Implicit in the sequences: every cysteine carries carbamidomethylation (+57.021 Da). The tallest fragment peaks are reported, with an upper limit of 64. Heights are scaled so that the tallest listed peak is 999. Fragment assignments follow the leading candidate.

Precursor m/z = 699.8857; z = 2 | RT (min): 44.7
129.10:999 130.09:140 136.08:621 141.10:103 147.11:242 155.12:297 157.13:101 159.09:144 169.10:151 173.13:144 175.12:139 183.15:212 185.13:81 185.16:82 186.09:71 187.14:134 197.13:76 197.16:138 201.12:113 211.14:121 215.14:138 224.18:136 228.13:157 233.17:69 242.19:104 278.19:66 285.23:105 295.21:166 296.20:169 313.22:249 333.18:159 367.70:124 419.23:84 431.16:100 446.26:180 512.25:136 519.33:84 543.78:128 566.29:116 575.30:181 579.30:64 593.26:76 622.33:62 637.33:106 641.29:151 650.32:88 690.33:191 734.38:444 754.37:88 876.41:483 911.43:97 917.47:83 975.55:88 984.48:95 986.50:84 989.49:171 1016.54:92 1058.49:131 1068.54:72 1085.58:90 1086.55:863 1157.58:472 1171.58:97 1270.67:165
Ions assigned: y(1) +K at 147.11, y(3) +GE at 333.18, y(4) +L at 446.26, y(5) +E at 575.30, y(6) +D at 690.33, y(7) +W at 876.41, y(8) +I at 989.49, y(9) +P at 1086.55, y(9)(2+) at 543.78, y(10) +A at 1157.58, y(10)(2+) at 579.30, y(11) +L at 1270.67, b(2) +KL at 242.19, b(3) +A at 313.22, y(1)-H2O at 129.10, y(1)-NH3 at 130.09, y(9)-H2O at 1068.54, b(2)-H2O at 224.18, b(3)-H2O at 295.21, b(3)-NH3 at 296.20, a(3) at 285.23, AP-CO internal at 141.10, LA-CO internal at 157.13, AP internal at 169.10, PI-CO internal at 183.15, LA internal at 185.13, PI internal at 211.14, WDE internal at 431.16, PIWD internal at 512.25, PIWDE internal at 641.29, PIWDEL internal at 754.37, imm. W at 159.09
Leading candidate: KLAPIWDELGEK
Estimated probability: 99%
Modifications: none
Matched intensity: 61%
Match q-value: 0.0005
Neutral mass: 1397.757 Da
Order taken from the database: G10-E11

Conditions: Metaproteomic survey of the coral holobiont in nine reef-building coral species sampled as apparently healthy colonies or colonies with Stony Coral Tissue Loss Disease (SCTLD), to find molecular traits of disease progression shared across species. The runs here cover six species. The sample: organism: Meandrina meandrites; material: coral nubbin (tissue with skeleton). Cleaved with trypsin. The measurements were made on Orbitrap Fusion Lumos.